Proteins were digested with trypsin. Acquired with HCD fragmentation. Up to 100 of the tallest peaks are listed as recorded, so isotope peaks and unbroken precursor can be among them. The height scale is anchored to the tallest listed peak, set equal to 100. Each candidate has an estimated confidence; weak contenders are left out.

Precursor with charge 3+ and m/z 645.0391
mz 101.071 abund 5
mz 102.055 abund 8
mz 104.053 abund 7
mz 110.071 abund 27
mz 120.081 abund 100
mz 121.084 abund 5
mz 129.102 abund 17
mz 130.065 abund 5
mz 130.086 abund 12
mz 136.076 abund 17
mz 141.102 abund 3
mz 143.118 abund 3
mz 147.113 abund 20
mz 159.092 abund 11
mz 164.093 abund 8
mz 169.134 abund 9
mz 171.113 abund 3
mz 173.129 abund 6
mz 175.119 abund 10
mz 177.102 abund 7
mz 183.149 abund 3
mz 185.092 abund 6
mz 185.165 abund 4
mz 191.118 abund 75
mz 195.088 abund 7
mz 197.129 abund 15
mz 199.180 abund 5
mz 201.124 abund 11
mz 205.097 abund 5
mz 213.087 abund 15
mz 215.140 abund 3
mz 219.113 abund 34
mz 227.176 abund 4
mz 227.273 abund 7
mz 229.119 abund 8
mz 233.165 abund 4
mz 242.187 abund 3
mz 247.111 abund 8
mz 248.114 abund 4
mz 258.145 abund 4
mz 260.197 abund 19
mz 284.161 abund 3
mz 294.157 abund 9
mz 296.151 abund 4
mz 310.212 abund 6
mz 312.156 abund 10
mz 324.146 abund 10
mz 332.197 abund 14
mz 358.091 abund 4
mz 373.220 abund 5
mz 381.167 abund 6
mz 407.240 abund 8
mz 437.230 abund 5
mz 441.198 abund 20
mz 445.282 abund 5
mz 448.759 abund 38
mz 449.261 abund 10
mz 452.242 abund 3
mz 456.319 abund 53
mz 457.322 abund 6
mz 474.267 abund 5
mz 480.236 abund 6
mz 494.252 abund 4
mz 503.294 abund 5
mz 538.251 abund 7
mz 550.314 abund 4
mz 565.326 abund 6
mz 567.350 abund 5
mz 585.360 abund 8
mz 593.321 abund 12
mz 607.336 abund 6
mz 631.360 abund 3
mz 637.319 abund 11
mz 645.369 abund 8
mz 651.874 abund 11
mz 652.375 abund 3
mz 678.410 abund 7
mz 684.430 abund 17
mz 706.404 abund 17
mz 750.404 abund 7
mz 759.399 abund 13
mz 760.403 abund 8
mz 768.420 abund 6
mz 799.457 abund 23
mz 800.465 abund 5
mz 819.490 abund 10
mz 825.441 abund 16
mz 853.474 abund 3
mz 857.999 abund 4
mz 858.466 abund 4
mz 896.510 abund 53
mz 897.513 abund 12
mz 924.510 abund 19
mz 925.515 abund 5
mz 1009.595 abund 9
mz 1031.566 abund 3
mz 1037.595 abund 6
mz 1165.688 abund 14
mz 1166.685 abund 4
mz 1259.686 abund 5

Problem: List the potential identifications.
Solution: AFLLWHGVLPDVEPVIK
Est. probability: 0.99

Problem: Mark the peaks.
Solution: 102.055 Imm-E, 110.071 Imm-H, 120.081 Imm-F, 121.084 Imm-F isotope, 129.102 y(1)-H2O, 130.086 y(1)-NH3, 147.113 y(1), 159.092 Imm-W, 169.134 internal PV-CO, 185.092 internal PD-CO, 191.118 a(2), 195.088 internal HG, 197.129 internal PV, 199.180 internal LL-CO, 201.124 internal VE-CO, 213.087 internal PD, 219.113 b(2), 227.176 internal LL, 229.119 internal VE, 242.187 y(2)-H2O, 260.197 y(2), 294.157 internal HGV, 296.151 internal WH-CO, 310.212 internal VLP, 312.156 internal PDV, 324.146 internal WH, 332.197 b(3), 381.167 internal WHG, 407.240 internal HGVL, 437.230 internal LWH, 441.198 internal PDVE, 445.282 b(4), 448.759 y(8)++, 449.261 y(8)++ isotope, 456.319 y(4), 457.322 y(4) isotope, 480.236 internal WHGV, 494.252 internal LWHG, 538.251 internal PDVEP, 550.314 internal LLWH, 567.350 y(5)-H2O, 585.360 y(5), 631.360 b(5), 637.319 internal PDVEPV, 651.874 y(12)++, 652.375 y(12)++ isotope, 684.430 y(6), 750.404 b(6)-H2O, 768.420 b(6), 799.457 y(7), 800.465 y(7) isotope, 825.441 b(7), 857.999 y(15)++, 896.510 y(8), 897.513 y(8) isotope, 924.510 b(8), 925.515 b(8) isotope, 1009.595 y(9), 1037.595 b(9), 1165.688 y(11), 1166.685 y(11) isotope

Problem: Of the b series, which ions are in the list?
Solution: b2, b3, b4, b5, b6, b7, b8 and b9.